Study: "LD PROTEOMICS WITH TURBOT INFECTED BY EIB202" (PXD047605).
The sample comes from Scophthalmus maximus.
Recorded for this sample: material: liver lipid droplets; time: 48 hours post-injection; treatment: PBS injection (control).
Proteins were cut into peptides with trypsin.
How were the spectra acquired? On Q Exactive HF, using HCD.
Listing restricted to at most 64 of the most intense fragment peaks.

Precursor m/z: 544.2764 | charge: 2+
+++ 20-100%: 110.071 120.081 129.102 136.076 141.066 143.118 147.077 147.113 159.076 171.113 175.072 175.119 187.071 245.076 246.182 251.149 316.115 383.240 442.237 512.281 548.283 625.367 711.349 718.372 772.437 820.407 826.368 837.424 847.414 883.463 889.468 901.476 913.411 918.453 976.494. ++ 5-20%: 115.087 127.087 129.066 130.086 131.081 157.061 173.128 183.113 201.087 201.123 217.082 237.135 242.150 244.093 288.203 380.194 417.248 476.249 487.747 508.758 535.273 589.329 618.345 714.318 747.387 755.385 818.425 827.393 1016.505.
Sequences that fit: {"ADEFLEHVK": 0.99}
Monoisotopic mass: 1086.5346 Da
Explained intensity: 48%
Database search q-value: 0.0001
Observed mass: 1086.538 Da
Annotation:
Imm-H: 110.071
Imm-F: 120.081
y1-H2O: 129.102
y1-NH3: 130.086
y1: 147.113
a2: 159.076
b2: 187.071
int(DE-CO): 217.082
int(HV): 237.135
int(DE): 245.076
y2: 246.182
b3: 316.115
int(LEH): 380.194
y3: 383.240
y7-H2O^2+: 442.237
y8^2+: 508.758
y4: 512.281
precursor-H2O^2+: 535.273
y5: 625.367
y6: 772.437
y7-H2O: 883.463
y7: 901.476
y8: 1016.505